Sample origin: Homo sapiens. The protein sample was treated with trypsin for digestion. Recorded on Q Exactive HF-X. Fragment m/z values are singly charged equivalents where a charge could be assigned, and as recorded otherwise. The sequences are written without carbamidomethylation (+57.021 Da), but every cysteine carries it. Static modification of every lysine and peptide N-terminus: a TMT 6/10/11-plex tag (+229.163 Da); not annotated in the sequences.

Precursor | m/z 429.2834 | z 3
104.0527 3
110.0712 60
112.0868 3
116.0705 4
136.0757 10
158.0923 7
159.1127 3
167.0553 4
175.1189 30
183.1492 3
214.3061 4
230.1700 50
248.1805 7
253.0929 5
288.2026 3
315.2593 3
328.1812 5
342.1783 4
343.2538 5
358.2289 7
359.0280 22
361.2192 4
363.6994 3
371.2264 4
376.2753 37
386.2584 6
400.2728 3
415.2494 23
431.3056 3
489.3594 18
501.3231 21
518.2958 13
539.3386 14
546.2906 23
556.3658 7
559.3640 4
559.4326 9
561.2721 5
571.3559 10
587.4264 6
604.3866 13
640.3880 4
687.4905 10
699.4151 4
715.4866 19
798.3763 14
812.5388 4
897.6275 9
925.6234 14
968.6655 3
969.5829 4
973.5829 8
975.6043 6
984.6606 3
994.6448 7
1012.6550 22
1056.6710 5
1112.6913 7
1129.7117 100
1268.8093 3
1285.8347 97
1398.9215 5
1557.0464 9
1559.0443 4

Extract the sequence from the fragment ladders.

Charge 3+ and m/z 429.2834 put the neutral mass of the precursor at 1284.828 Da.

y ladder, read from the C-terminal end, beginning with water plus a proton (19.018):
y1 175.1189: +156.1011 = R
y3 361.2192: +186.1003 = maybe S + V; order not shown
y5 571.3559: +210.1367 = maybe L/I + P; order not shown
y6 699.4151: +128.0592 = Q
Delta mass, final y ion to intact peptide (MH+): 586.42 = K(+229.16) with the terminal +229.16

b series, reading in from the N-terminus, initial value a proton (1.007):
b1 587.4264: +586.4191 = K(+229.16) with the terminal +229.16
b2 715.4866: +128.0602 = Q
b3 812.5388: +97.0522 = P
b4 925.6234: +113.0846 = L/I
b5 1012.6550: +87.0316 = S
Mass difference, last b ion to MH+ minus H2O: 255.17 = maybe R + V; order not shown

b 1012.6550 plus y 175.1189 differs from the neutral mass plus two protons by 99.07 = V

Matched peptide: KQPISVR. Calculated mass: 1284.828 Da. The mass differences alone cannot distinguish L from I.

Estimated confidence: 98%
Peak identities: imm(R-NH3) 112.0868, y1-NH3 158.0923, y1 175.1189, tag ion 230.1700, y3 361.2192, b6++ 556.3658, a1 559.4326, y5 571.3559, b1 587.4264, a2 687.4905, y6 699.4151, b2 715.4866, b3 812.5388, a4 897.6275, b4 925.6234, a5 984.6606, b5-H2O 994.6448, b5 1012.6550, prec 1285.8347